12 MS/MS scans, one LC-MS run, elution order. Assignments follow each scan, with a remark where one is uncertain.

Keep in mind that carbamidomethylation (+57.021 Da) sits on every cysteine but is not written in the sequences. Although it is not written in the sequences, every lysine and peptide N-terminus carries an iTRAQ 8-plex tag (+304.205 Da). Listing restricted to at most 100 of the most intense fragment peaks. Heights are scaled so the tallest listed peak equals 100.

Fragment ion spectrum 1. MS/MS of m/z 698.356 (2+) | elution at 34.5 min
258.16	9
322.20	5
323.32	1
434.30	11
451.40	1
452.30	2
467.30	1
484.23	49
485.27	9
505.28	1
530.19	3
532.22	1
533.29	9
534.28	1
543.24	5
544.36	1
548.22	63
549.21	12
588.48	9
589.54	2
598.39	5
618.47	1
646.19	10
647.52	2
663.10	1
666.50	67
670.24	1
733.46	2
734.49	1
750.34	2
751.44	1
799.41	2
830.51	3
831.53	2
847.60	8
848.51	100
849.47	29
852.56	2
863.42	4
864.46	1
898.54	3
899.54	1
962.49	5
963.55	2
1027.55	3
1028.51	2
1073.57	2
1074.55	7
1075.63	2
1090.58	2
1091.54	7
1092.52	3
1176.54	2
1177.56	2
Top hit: EVLSDPEM[+15.9949]R
Confidence: 99%
Mods: oxidation on M8
Fragment ions:
* 322.20 = y2
* 434.30 = b1
* 530.19 = y4-H2O
* 533.29 = b2
* 534.28 = b2 isotope
* 548.22 = y4
* 549.21 = y4 isotope
* 646.19 = y5-NH3
* 733.46 = b4
* 734.49 = b4 isotope
* 750.34 = y6
* 751.44 = y6 isotope
* 830.51 = b5-H2O
* 831.53 = b5-H2O isotope
* 848.51 = b5
* 849.47 = b5 isotope
* 863.42 = y7
* 864.46 = y7 isotope
* 962.49 = y8
* 963.55 = y8 isotope
* 1074.55 = b7
* 1075.63 = b7 isotope

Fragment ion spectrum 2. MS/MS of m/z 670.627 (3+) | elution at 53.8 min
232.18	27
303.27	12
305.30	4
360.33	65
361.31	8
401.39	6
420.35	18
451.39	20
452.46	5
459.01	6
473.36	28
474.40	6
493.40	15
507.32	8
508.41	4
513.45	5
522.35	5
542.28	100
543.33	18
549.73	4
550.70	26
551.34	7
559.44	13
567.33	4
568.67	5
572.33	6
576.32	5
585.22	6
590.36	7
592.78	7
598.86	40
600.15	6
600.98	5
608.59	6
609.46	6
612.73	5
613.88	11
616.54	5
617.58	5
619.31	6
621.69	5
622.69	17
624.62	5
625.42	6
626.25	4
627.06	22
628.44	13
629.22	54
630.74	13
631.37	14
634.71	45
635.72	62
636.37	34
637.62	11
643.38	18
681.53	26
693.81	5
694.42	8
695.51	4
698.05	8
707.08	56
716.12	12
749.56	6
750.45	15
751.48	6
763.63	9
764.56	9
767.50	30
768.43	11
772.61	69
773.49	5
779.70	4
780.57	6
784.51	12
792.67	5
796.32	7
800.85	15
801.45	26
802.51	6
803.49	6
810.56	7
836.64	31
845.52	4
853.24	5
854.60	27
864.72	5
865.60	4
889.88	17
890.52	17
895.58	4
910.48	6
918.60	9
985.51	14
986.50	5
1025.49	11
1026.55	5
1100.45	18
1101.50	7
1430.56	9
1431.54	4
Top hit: not identified

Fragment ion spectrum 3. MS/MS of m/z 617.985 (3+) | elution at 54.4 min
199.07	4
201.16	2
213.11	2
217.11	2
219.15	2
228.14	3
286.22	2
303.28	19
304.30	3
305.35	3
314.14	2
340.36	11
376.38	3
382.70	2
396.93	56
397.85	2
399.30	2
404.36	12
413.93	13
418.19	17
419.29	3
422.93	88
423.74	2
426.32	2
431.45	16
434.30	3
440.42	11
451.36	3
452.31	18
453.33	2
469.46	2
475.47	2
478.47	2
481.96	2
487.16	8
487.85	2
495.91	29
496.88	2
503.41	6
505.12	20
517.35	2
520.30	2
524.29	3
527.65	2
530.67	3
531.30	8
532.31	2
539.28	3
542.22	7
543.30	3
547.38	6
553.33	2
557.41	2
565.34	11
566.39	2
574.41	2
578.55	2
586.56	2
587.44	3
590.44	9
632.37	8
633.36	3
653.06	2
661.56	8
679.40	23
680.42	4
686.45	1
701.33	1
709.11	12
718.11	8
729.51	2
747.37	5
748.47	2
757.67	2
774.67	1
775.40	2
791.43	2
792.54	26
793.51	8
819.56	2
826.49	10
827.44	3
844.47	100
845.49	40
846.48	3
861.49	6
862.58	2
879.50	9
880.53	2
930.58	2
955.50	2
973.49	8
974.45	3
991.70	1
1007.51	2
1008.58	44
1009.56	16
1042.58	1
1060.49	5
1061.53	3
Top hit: no confident match

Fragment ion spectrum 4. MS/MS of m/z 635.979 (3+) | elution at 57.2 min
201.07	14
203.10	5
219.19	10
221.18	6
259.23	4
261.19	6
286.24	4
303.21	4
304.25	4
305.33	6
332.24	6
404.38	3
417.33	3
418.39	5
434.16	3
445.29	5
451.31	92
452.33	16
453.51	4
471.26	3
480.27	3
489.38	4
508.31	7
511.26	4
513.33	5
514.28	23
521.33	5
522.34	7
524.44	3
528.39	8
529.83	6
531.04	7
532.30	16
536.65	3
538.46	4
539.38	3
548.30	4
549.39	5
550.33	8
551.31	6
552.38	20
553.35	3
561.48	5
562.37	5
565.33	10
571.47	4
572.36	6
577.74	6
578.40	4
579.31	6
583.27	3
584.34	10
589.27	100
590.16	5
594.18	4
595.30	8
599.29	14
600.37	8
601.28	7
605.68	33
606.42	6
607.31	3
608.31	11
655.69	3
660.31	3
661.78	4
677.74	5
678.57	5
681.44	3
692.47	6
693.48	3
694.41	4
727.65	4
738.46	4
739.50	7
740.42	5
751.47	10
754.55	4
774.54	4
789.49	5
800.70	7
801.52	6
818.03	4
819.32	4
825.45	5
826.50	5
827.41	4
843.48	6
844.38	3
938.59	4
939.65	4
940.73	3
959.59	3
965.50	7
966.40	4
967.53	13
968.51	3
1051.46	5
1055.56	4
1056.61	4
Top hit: none found

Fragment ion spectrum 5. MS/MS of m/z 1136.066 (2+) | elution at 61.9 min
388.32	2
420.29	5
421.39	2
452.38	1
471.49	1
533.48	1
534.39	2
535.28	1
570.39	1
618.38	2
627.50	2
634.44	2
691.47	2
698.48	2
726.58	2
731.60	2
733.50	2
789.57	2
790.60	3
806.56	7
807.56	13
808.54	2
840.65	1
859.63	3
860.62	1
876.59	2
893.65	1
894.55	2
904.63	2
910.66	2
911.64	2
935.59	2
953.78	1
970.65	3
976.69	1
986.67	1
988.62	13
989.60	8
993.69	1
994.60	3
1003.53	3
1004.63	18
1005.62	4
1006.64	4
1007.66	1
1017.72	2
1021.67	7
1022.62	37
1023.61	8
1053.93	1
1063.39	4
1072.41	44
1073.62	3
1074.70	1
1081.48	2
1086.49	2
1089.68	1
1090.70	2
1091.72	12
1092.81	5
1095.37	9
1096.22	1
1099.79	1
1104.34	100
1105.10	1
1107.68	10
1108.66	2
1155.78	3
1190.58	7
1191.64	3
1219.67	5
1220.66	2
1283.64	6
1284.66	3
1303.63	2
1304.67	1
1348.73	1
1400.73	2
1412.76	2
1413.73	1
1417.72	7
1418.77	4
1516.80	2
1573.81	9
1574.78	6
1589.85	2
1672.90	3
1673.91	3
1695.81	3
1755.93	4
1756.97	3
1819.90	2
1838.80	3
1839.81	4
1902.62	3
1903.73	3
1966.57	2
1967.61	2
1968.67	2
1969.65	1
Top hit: M[+15.9949]M[+15.9949]VGVNISDEQLGSIADR
Confidence: 90%
Mods: oxidation on M1 and oxidation on M2
Fragment ions:
* 618.38 = y6
* 698.48 = b3
* 859.63 = y8
* 860.62 = y8 isotope
* 970.65 = y9-H2O
* 988.62 = y9
* 989.60 = y9 isotope
* 1190.58 = y11
* 1191.64 = y11 isotope
* 1283.64 = b9
* 1284.66 = b9 isotope
* 1303.63 = y12
* 1304.67 = y12 isotope
* 1417.72 = y13
* 1418.77 = y13 isotope
* 1573.81 = y15
* 1574.78 = y15 isotope
* 1672.90 = y16
* 1673.91 = y16 isotope

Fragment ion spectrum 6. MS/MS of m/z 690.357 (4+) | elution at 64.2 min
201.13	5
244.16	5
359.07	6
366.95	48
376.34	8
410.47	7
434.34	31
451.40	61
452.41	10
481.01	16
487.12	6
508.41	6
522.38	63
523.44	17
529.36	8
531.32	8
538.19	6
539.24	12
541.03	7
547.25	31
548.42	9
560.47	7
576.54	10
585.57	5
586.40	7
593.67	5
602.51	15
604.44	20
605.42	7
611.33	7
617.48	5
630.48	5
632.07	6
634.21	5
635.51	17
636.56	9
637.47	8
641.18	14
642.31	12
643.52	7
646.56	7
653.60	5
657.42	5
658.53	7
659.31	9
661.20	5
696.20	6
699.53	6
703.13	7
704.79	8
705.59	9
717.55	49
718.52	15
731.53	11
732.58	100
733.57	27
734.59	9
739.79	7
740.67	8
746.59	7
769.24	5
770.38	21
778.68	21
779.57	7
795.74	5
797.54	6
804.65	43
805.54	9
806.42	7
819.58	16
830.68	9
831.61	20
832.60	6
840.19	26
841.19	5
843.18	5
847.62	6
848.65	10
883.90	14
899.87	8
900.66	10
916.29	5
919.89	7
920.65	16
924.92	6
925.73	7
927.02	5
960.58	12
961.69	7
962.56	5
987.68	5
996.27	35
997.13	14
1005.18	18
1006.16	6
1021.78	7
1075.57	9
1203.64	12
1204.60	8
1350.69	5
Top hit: EIGINEDQFQEACTSPLAK
Confidence: 99%
Mods: only the fixed ones
Fragment ions:
* 366.95 = y4^2+
* 410.47 = y5^2+
* 434.34 = b1
* 451.40 = y1
* 452.41 = y1 isotope
* 481.01 = b6^2+
* 522.38 = y2
* 523.44 = y2 isotope
* 529.36 = b2-H2O
* 547.25 = b2
* 548.42 = b2 isotope
* 576.54 = y8^2+ or a3
* 586.40 = b3-H2O
* 602.51 = b8^2+
* 604.44 = b3
* 605.42 = b3 isotope
* 617.48 = y3-H2O
* 635.51 = y3
* 636.56 = y3 isotope
* 641.18 = y9^2+
* 699.53 = b4-H2O
* 717.55 = b4
* 718.52 = b4 isotope
* 732.58 = y4
* 733.57 = y4 isotope
* 778.68 = y11^2+
* 804.65 = b11^2+
* 819.58 = y5
* 831.61 = b5
* 832.60 = b5 isotope
* 840.19 = b12^2+
* 899.87 = y13^2+
* 920.65 = y6
* 960.58 = b6
* 961.69 = b6 isotope
* 1005.18 = b15-H2O^2+
* 1021.78 = y15^2+
* 1075.57 = b7
* 1203.64 = b8
* 1204.60 = b8 isotope
* 1350.69 = b9

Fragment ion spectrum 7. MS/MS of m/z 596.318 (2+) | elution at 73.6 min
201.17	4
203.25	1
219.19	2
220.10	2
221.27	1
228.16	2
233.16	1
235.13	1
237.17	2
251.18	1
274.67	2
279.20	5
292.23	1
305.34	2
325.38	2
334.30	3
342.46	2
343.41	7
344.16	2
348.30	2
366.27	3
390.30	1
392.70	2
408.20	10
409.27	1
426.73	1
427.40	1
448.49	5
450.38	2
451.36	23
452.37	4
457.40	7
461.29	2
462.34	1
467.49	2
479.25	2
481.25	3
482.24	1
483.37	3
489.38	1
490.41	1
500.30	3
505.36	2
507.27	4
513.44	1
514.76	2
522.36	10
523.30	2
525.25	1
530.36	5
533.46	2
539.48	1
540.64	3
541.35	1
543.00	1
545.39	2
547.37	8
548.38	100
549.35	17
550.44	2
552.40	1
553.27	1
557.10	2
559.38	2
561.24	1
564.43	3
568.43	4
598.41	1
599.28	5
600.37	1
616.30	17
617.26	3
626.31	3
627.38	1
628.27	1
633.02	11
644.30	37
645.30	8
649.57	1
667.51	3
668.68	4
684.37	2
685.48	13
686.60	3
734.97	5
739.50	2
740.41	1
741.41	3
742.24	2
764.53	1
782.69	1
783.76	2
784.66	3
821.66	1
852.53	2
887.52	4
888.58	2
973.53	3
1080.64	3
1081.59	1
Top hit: not identified

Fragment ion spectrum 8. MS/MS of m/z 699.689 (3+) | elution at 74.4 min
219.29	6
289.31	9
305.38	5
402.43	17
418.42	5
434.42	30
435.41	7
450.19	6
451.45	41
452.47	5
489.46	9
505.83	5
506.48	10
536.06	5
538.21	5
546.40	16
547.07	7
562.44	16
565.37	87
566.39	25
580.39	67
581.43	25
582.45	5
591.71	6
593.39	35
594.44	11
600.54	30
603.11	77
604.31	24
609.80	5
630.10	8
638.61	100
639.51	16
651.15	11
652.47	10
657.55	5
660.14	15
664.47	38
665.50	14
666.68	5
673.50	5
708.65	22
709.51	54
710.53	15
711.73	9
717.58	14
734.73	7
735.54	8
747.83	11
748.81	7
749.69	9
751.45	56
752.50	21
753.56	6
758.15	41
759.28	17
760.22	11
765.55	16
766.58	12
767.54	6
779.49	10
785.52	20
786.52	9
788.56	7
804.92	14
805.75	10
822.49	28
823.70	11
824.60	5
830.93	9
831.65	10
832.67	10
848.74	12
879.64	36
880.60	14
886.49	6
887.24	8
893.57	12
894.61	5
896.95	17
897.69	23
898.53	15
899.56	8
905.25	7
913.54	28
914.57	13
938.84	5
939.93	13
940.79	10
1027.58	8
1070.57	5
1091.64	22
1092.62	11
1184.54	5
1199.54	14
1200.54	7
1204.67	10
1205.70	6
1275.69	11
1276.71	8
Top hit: unknown

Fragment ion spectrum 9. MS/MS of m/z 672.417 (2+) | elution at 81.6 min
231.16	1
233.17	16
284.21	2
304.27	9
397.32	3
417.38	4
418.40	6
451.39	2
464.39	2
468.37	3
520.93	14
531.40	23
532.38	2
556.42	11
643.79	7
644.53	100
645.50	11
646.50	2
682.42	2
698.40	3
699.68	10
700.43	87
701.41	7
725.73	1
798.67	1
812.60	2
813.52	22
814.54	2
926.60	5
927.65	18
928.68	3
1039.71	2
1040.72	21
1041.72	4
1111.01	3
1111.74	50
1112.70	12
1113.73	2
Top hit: no confident match

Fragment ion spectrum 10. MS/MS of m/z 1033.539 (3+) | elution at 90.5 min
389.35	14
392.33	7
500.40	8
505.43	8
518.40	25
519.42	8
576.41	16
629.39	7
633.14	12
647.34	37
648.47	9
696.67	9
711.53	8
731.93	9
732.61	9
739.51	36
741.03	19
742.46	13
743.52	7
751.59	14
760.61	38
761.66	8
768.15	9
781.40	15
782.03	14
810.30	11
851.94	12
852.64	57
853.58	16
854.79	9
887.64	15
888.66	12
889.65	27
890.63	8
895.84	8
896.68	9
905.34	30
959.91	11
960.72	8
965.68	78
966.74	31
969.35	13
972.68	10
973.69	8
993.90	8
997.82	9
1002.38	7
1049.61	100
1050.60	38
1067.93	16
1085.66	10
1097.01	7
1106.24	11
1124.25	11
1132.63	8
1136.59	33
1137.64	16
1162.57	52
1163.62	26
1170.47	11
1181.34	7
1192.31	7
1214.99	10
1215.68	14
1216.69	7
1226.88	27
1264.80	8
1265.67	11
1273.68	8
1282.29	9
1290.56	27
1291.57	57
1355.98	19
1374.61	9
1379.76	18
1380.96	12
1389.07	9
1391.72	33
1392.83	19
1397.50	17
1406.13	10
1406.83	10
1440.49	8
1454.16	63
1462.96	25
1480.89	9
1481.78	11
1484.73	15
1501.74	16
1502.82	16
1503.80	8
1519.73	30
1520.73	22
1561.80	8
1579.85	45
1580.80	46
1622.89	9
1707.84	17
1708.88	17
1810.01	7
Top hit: SLAYILGNQDTVQTQICELEETIR
Confidence: 99%
Mods: only the fixed ones
Fragment ions:
* 389.35 = y3
* 392.33 = b1
* 500.40 = y4-H2O
* 505.43 = b2
* 518.40 = y4
* 519.42 = y4 isotope
* 576.41 = b3
* 629.39 = y5-H2O
* 647.34 = y5
* 648.47 = y5 isotope
* 696.67 = y11^2+
* 711.53 = a4
* 739.51 = b4
* 742.46 = y6-H2O
* 751.59 = y12-H2O^2+
* 760.61 = y6 or y12^2+
* 810.30 = y13^2+
* 852.64 = b5
* 853.58 = b5 isotope
* 889.65 = y7
* 890.63 = y7 isotope
* 905.34 = b14^2+
* 965.68 = b6
* 966.74 = b6 isotope
* 969.35 = b15^2+
* 1049.61 = y8
* 1050.60 = y8 isotope
* 1067.93 = y18^2+
* 1124.25 = y19^2+
* 1136.59 = b8
* 1137.64 = b8 isotope
* 1162.57 = y9
* 1163.62 = y9 isotope
* 1170.47 = b18^2+
* 1226.88 = b19^2+
* 1264.80 = b9
* 1273.68 = y10-NH3
* 1282.29 = b20-H2O^2+
* 1290.56 = y10
* 1291.57 = b20^2+
* 1355.98 = b21^2+
* 1379.76 = b10
* 1380.96 = b10 isotope
* 1391.72 = y11
* 1392.83 = y11 isotope
* 1397.50 = b22-H2O^2+
* 1406.13 = b22^2+
* 1454.16 = b23-H2O^2+
* 1462.96 = b23^2+ or b11-H2O
* 1480.89 = b11
* 1519.73 = y12
* 1520.73 = y12 isotope
* 1579.85 = b12
* 1580.80 = b12 isotope
* 1707.84 = b13
* 1708.88 = b13 isotope

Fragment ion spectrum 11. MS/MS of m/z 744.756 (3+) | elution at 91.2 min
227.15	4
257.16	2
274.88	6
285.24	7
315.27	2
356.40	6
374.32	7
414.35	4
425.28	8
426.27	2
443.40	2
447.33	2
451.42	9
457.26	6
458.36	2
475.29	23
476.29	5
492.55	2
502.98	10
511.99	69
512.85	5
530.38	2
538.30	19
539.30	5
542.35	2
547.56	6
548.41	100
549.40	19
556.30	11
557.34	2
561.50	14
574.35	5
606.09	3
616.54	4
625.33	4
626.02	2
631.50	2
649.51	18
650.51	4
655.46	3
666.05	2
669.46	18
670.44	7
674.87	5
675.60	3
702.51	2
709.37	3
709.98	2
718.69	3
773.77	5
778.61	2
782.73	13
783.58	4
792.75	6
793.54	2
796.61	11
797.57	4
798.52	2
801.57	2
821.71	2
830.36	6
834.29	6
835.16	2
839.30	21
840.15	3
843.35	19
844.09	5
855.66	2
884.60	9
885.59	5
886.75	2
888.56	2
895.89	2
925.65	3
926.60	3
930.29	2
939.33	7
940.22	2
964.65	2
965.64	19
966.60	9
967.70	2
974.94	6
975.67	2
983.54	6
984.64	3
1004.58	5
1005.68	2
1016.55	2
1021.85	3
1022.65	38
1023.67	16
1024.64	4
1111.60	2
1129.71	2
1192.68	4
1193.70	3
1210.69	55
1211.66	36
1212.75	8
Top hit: unidentified

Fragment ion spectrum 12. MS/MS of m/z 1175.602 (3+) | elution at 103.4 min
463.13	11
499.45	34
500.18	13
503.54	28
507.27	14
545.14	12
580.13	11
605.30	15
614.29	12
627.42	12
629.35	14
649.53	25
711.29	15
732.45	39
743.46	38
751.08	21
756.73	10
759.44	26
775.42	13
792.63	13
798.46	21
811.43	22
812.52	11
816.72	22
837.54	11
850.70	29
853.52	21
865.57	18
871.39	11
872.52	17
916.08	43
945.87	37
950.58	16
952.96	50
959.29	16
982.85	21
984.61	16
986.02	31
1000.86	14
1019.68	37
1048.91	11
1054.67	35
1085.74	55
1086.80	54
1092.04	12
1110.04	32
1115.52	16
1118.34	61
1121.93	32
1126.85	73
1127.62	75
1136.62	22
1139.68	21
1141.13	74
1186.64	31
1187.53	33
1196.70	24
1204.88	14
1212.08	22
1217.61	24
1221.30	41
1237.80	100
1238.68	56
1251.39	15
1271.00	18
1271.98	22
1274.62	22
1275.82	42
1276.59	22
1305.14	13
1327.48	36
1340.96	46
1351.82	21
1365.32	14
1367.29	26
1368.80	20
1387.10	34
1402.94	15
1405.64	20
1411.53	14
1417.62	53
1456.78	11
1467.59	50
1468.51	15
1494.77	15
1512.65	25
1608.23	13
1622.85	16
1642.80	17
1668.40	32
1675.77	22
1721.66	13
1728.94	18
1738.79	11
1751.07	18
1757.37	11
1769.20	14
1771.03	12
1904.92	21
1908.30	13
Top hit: NTLVVSFADLEQFNQQLSTTIQEEFYR
Confidence: 99%
Mods: only the fixed ones
Fragment ions:
* 614.29 = y4
* 732.45 = b4
* 743.46 = y5
* 853.52 = y6-H2O
* 871.39 = y6
* 952.96 = y15^2+
* 984.61 = y7
* 1085.74 = y8
* 1126.85 = b17^2+
* 1136.62 = b8
* 1186.64 = y9
* 1368.80 = y11-H2O
* 1387.10 = y11
* 1642.80 = y13
* 1751.07 = b13-H2O
* 1769.20 = b13

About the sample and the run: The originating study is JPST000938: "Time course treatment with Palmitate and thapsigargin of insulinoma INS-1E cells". Origin (species): Rattus rattus. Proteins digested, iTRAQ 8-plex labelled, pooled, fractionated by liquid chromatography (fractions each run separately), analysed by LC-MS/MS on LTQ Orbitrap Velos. The sample: material: INS-1E insulinoma cells; strain: INS-1E. The peptides result from digestion with trypsin. Setup: LTQ Orbitrap Velos, CID. Fragments were measured at unit resolution, so match them within 0.5 m/z.